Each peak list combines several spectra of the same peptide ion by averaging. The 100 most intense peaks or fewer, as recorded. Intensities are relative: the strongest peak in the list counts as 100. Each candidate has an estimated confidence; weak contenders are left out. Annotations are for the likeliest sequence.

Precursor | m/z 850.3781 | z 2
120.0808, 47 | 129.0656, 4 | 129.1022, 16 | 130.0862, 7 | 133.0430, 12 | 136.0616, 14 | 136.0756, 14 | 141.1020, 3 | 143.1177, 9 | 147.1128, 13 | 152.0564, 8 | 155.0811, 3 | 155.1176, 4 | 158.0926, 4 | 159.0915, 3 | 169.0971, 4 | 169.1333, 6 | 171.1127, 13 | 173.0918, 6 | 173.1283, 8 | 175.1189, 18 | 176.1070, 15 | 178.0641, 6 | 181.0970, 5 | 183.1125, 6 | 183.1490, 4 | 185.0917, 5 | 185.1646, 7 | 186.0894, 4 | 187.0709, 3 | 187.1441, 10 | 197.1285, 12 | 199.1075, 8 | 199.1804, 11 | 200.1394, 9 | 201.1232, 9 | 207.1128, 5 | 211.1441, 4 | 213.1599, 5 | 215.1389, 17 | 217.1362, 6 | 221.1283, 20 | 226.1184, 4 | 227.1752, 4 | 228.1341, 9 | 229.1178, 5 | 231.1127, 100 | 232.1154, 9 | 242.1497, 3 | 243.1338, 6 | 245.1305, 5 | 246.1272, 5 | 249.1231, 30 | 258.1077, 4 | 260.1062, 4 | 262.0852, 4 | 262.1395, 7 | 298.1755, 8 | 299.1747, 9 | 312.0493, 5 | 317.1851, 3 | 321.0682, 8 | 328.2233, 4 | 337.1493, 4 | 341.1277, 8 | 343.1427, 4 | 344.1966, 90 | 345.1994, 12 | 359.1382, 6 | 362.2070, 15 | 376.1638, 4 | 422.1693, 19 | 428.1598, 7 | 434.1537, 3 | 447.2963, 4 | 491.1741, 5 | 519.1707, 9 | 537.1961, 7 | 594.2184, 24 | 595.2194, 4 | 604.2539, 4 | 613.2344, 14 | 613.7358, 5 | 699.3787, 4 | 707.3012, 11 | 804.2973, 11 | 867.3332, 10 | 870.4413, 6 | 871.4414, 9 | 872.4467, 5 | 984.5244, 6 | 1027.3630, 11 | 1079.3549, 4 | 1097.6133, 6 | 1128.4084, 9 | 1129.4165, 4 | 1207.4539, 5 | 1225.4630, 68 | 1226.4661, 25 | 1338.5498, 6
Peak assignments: 147.1128 y(1) +K | 262.1395 y(2) +D | 422.1693 y(3) +C[Carbamidomethyl] | 537.1961 y(4) +N[Deamidated] | 594.2184 y(5) +G | 707.3012 y(6) +L | 867.3332 y(7) +C[Carbamidomethyl] | 1027.3630 y(8) +C[Carbamidomethyl] | 1128.4084 y(9) +T | 1225.4630 y(10) +P | 613.2344 y(10)++ | 1338.5498 y(11) +L | 249.1231 b(2) +FT | 362.2070 b(3) +L | 129.1022 y(1)-H2O | 130.0862 y(1)-NH3 | 1207.4539 y(10)-H2O | 231.1127 b(2)-H2O | 344.1966 b(3)-H2O | 221.1283 a(2) | 143.1177 int. LG-CO | 171.1127 int. LG | 181.0970 int. PT-H2O | 183.1490 int. LP-CO | 187.1441 int. TL-CO | 197.1285 int. TL-H2O | 199.1075 int. PT | 199.1804 int. LL-CO | 211.1441 int. LP | 215.1389 int. TL | 227.1752 int. LL | 262.0852 int. TC[Carbamidomethyl] | 321.0682 int. C[Carbamidomethyl]C[Carbamidomethyl] | 328.2233 int. TLL | 341.1277 int. PTC[Carbamidomethyl]-H2O | 359.1382 int. PTC[Carbamidomethyl] | 434.1537 int. C[Carbamidomethyl]C[Carbamidomethyl]L | 491.1741 int. C[Carbamidomethyl]C[Carbamidomethyl]LG | 519.1707 int. PTC[Carbamidomethyl]C[Carbamidomethyl] | 120.0808 imm F | 133.0430 imm C(cam) | 232.1154 b(2)-H2O M+1 | 345.1994 b(3)-H2O M+1 | 595.2194 y(5) M+1 | 613.7358 y(10)++ M+1 | 1129.4165 y(9) M+1 | 1226.4661 y(10) M+1
Rank 1: FTLLPTC[Carbamidomethyl]C[Carbamidomethyl]LGN[Deamidated]C[Carbamidomethyl]DK (very high, 99%)
Mods: carbamidomethylation on C7, carbamidomethylation on C8, deamidation on N11 and carbamidomethylation on C12; Monoisotopic mass: 1698.7416 Da; Source protein: NADH-quinone oxidoreductase subunit E (nuoE, P0AFD1); Protein positions: 126-139; Order taken from the database: F1-T2

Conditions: The material is from Escherichia coli. Fragmented using HCD.